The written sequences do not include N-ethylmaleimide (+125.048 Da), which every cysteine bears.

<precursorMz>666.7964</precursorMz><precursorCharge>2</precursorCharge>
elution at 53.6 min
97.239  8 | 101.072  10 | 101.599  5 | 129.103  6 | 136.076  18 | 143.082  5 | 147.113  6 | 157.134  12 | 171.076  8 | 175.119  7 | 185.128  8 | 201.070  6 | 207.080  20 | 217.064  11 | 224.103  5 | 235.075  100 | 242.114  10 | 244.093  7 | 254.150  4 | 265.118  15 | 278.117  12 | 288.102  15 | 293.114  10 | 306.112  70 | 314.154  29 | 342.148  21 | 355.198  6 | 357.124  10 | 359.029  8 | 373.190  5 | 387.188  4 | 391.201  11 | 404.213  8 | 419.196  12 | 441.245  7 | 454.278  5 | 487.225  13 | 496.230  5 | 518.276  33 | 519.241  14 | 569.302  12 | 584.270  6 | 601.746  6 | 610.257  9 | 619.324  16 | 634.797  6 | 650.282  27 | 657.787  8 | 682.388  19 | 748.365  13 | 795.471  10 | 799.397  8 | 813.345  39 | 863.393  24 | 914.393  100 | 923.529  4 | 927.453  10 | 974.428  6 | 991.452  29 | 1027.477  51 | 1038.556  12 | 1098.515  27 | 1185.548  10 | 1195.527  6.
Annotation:
101.072 → imm Q
129.103 → y1-H2O
136.076 → imm Y
147.113 → y1
157.134 → int(AI-CO)
171.076 → b2-CH4SO
185.128 → int(AI)
207.080 → a2
217.064 → b2-H2O
235.075 → b2
242.114 → b3-CH4SO
244.093 → int(DQ)
265.118 → int(TY)
278.117 → a3
288.102 → b3-H2O
306.112 → b3
355.198 → b4-CH4SO
387.188 → y3-NH3
391.201 → a4
404.213 → y3
419.196 → b4
519.241 → y4
584.270 → y10-H2O++
634.797 → precursor-CH4SO++
650.282 → y5
657.787 → precursor-H2O++
813.345 → y6
914.393 → y7
1027.477 → y8
1098.515 → y9
1185.548 → y10
Proposed peptide: M[Oxidation]SAITYMDQEK, 99%
Theoretical neutral mass: 1331.5737 Da | Precursor error: +3.4 ppm | Explained intensity: 64% | Species: Drosophila melanogaster | Observed mass: 1331.578 Da

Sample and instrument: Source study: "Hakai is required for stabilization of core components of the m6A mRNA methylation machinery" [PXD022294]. Species: Drosophila melanogaster. Sample conditions: strain: S2R+; material: cells; silac mix: Hakai knockdown (heavy) vs lacZ control knockdown (light), forward. Proteolytic enzyme: trypsin. Peptides were fragmented with HCD and the spectra were recorded on Q Exactive Plus.